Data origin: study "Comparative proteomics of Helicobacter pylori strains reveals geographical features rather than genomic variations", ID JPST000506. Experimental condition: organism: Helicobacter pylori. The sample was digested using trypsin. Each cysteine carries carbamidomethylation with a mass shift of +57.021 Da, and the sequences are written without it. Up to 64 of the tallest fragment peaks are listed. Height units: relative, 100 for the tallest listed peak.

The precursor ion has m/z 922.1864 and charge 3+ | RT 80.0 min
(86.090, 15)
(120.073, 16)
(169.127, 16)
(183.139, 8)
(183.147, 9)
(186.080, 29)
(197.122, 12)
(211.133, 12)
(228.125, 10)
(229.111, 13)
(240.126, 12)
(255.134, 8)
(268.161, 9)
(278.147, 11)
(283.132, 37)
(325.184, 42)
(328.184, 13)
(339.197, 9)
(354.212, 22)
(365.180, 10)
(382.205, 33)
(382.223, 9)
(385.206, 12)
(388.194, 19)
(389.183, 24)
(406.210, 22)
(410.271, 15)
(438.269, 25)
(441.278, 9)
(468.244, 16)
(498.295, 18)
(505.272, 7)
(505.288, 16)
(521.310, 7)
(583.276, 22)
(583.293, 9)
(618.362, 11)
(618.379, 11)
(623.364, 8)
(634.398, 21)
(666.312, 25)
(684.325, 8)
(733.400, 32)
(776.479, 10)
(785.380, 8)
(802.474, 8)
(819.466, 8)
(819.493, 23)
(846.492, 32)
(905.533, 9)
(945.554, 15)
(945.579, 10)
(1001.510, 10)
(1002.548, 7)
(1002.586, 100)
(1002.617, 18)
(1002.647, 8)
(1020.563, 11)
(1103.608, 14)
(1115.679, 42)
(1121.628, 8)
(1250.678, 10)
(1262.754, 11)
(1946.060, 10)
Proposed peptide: ANPVPINIPIGAEDTFIGVIDLVQMK (prob. 99%)
Mods: none
Elemental formula: C126H206N30O37S
Theoretical neutral mass: 2763.4881 Da
Share of listed intensity explained: 55%
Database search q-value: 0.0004
Protein match: Elongation factor G (fusA, P56002)
Location: 157-182
Protein's organism: Helicobacter pylori
Observed mass: 2763.537 Da
Order not shown by the fragments: A1-N2, P5-I8, P9-T15, M25-K26
Marked peaks: 278.147 y2; 406.210 y3; 505.288 y4; 618.362 y5; 733.400 y6; 846.492 y7; 945.554 y8; 1002.548 y9; 1115.679 y10; 1262.754 y11; 1946.060 y18; 186.080 b2; 283.132 b3; 382.205 b4; 819.466 b8; 388.194 y3-18; 389.183 y3-17; 623.364 y11-17^2+; 365.180 b4-17; 802.474 b8-17; 354.212 a4; 268.161 PIG internal; 325.184 PIN internal; 328.184 VID internal; 339.197 PIGA internal; 385.206 GVID internal; 438.269 PINI internal; 468.244 PIGAE internal; 521.310 PVPIN internal; 583.276 PIGAED internal; 634.398 PVPINI internal